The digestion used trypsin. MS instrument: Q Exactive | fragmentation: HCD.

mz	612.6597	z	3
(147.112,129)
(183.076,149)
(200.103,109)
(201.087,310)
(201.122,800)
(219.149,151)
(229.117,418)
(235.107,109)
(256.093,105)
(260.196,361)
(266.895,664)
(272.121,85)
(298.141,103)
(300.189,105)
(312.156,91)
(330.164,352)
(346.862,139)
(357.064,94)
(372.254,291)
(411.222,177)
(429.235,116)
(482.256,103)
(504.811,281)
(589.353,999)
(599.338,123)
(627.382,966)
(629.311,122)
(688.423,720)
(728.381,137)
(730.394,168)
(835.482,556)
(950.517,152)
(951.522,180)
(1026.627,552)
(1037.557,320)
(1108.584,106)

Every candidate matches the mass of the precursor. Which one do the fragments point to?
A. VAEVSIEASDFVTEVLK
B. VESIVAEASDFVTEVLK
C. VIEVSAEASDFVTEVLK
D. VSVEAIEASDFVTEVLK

Answer: B
b and y ions matched: 10 for A, 12 for B, 10 for C and 10 for D.

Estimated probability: 99%
Assigned peaks:
* 147.11 = y1
* 183.08 = AE-H2O internal
* 201.09 = AE internal
* 201.12 = a2
* 229.12 = b2
* 260.20 = y2
* 272.12 = AEA internal
* 298.14 = b3-H2O
* 300.19 = SIV internal
* 312.16 = ESI-H2O internal
* 330.16 = ESI internal
* 411.22 = b4-H2O
* 429.24 = b4
* 589.35 = y5
* 599.34 = b6
* 688.42 = y6
* 728.38 = b7
* 835.48 = y7
* 950.52 = y8
* 951.52 = y8 isotope
* 1037.56 = y9
* 1108.58 = y10